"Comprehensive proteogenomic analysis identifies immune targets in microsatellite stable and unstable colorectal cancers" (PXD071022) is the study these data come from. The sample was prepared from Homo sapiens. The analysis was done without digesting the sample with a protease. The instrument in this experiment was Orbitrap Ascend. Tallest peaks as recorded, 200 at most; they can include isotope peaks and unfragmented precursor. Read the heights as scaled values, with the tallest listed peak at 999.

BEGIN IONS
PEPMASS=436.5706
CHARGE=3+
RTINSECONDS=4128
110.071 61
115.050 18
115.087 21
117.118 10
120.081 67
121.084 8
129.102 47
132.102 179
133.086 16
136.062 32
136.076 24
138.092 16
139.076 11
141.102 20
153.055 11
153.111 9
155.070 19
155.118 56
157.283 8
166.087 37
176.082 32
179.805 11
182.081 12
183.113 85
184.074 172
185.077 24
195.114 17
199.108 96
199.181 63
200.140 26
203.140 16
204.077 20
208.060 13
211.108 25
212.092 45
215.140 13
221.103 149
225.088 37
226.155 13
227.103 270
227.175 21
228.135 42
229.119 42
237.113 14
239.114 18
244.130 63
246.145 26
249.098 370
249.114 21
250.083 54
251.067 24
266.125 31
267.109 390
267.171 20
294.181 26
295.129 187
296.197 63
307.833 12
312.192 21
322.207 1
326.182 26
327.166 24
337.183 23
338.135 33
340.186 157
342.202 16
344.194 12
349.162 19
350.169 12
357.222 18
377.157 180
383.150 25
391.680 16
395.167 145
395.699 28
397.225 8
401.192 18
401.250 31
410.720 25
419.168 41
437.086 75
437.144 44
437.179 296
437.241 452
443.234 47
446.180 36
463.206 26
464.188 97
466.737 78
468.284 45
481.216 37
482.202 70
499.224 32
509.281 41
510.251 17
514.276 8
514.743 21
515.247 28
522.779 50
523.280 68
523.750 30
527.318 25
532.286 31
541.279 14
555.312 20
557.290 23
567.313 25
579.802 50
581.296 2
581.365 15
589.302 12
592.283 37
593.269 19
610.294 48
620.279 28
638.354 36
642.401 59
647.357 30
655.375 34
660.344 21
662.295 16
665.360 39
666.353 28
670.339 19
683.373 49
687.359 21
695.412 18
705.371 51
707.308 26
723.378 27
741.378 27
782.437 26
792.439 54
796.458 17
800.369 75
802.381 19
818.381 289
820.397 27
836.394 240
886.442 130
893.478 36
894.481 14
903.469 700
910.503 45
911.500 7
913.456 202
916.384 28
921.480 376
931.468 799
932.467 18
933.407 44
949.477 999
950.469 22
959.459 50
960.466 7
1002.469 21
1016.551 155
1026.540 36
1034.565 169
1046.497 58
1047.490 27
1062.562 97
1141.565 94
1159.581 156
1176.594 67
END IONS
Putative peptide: EHQSKPEILNL
Probability correct: 99%
PTMs: none; Calculated mass: 1306.6881 Da; Mass error: +1.4 ppm; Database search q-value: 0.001; Source protein: Collagen alpha-3(VI) chain (COL6A3, P12111); Residues: 892-902; Neutral mass: 1306.690 Da; Stretches of unproven order: E1-H2, P6-E7
What each peak is: 132.102: y1+ +L, 246.145: y2+ +N, 267.109: b2+ +EH, 395.167: b3+ +Q, 482.202: b4+ +S, 610.294: b5+ +K, 836.394: b7+ +PE, 949.477: b8+ +I, 1062.562: b9+ +L, 1176.594: b10+ +N, 228.135: y2-H2O+, 229.119: y2-NH3+, 342.202: y3-NH3+, 249.098: b2-H2O+, 377.157: b3-H2O+, 464.188: b4-H2O+, 592.283: b5-H2O+, 593.269: b5-NH3+, 818.381: b7-H2O+, 931.468: b8-H2O+, 522.779: b9-H2O++, 1159.581: b10-NH3+, 579.802: b10-H2O++, 239.114: a2+, 921.480: a8+, 1034.565: a9+, 199.108: internal PE-CO, 199.181: internal IL-CO, 226.155: internal KP, 227.103: internal PE, 227.175: internal IL, 266.125: internal HQ, 326.182: internal QSK-H2O, 340.186: internal PEI, 344.194: internal QSK, 468.284: internal KPEI, 567.313: internal PEILN, 110.071: immonium H, 932.467: b8-H2O+ isotope